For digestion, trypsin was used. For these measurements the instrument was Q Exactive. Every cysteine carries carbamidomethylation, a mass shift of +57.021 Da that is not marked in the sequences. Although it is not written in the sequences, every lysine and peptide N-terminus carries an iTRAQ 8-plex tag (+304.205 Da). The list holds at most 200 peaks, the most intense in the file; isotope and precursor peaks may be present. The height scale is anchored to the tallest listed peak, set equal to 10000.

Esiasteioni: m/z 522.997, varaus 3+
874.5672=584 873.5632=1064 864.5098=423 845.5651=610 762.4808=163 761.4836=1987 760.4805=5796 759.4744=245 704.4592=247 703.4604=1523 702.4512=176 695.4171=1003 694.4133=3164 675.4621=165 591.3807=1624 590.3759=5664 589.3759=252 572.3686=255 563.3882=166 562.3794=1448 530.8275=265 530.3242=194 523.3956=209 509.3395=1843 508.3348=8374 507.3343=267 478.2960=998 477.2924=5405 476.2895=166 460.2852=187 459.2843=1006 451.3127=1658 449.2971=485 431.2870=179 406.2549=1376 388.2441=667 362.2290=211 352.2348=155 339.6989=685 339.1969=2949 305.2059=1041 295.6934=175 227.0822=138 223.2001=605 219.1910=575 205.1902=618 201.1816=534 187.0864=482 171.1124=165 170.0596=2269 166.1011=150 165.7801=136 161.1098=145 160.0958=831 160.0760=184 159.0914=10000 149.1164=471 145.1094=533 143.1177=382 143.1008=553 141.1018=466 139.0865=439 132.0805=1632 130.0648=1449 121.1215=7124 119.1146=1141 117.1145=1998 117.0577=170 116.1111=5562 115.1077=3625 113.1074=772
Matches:
1) TAILGLWGK [near certain, 99%]
Modified residues: only the fixed ones; Calculated monoisotopic mass: 1565.9755 Da; Matched intensity: 84%; Organism: Ctenopharyngodon idella; Residues the ladder does not order: none
Fragment annotation: 451.3127 = y1+ | 508.3348 = y2+ | 694.4133 = y3+ | 864.5098 = y5+ | 406.2549 = b1+ | 477.2924 = b2+ | 590.3759 = b3+ | 703.4604 = b4+ | 760.4805 = b5+ | 873.5632 = b6+ | 339.1969 = y3-NH3++ | 459.2843 = b2-H2O+ | 572.3686 = b3-H2O+ | 449.2971 = a2+ | 562.3794 = a3+ | 675.4621 = a4+ | 845.5651 = a6+ | 143.1177 = int. LG-CO | 171.1124 = int. LG | 159.0914 = W immonium | 113.1074 = reporter | 115.1077 = reporter | 116.1111 = reporter | 117.1145 = reporter | 119.1146 = reporter | 121.1215 = reporter | 160.0958 = W immonium M+1 | 339.6989 = y3-NH3++ M+1 | 460.2852 = b2-H2O+ M+1 | 478.2960 = b2+ M+1 | 509.3395 = y2+ M+1 | 563.3882 = a3+ M+1 | 591.3807 = b3+ M+1 | 695.4171 = y3+ M+1 | 704.4592 = b4+ M+1 | 761.4836 = b5+ M+1 | 762.4808 = b5+ M+2 | 874.5672 = b6+ M+1